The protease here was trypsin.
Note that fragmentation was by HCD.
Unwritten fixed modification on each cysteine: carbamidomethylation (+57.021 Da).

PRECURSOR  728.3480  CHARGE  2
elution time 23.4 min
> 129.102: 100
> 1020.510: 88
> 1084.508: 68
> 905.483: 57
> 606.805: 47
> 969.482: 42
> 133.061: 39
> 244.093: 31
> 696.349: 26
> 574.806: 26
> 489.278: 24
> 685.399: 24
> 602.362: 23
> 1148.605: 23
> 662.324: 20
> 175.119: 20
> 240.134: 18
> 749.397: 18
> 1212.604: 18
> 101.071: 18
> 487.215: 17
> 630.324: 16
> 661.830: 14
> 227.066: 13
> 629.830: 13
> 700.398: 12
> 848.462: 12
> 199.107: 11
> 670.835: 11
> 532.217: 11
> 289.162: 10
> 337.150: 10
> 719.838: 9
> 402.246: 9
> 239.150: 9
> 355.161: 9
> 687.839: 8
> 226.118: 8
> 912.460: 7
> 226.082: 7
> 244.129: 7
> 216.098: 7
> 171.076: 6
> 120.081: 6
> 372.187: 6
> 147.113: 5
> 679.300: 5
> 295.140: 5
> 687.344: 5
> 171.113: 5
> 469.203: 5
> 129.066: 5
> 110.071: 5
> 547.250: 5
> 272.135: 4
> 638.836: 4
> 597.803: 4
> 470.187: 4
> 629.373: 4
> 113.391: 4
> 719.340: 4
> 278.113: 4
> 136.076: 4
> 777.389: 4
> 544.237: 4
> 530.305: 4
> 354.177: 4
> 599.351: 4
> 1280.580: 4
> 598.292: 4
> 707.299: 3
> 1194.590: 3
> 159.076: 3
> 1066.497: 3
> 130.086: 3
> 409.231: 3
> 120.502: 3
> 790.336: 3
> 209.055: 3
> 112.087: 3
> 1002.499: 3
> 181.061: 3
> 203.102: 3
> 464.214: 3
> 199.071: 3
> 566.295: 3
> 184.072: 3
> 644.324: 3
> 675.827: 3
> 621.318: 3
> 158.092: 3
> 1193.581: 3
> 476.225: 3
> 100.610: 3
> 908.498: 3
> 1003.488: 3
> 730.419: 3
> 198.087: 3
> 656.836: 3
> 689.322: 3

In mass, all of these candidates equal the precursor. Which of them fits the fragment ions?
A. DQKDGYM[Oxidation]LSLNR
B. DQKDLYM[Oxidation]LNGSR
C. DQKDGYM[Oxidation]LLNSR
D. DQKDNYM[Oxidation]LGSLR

A, peptide DQKDGYM[Oxidation]LSLNR. Matches (b and y ions) = 17 for A, 9 for B, 15 for C and 9 for D.

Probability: 99%
Fragment matches:
- y9-CH4SO, 1020.510
- y9, 1084.508
- y8-CH4SO, 905.483
- y10++, 606.805
- y8, 969.482
- b2, 244.093
- precursor-CH4SO++, 696.349
- y10-CH4SO++, 574.806
- y4, 489.278
- y6-CH4SO, 685.399
- y5, 602.362
- y10-CH4SO, 1148.605
- y11-NH3++, 662.324
- y1, 175.119
- y6, 749.397
- y10, 1212.604
- immonium Q, 101.071
- b4, 487.215
- y11-H2O++, 661.830
- b2-NH3, 227.066
- y7-CH4SO, 848.462
- y11++, 670.835
- y2, 289.162
- precursor-NH3++, 719.838
- y3, 402.246
- b3-NH3, 355.161
- y7, 912.460
- b2-H2O, 226.082
- int KD, 244.129
- a2, 216.098
- b3, 372.187
- a6, 679.300
- b4-H2O, 469.203
- y2-NH3, 272.135
- y11-CH4SO++, 638.836
- y10-H2O++, 597.803
- b4-NH3, 470.187
- precursor-H2O++, 719.340
- immonium Y, 136.076
- b5, 544.237
- b3-H2O, 354.177
- y10-NH3++, 598.292
- b6, 707.299
- y10-H2O, 1194.590
- y9-H2O, 1066.497
- b7-CH4SO, 790.336
- immonium R-NH3, 112.087
- int KDGY, 464.214
- y1-NH3, 158.092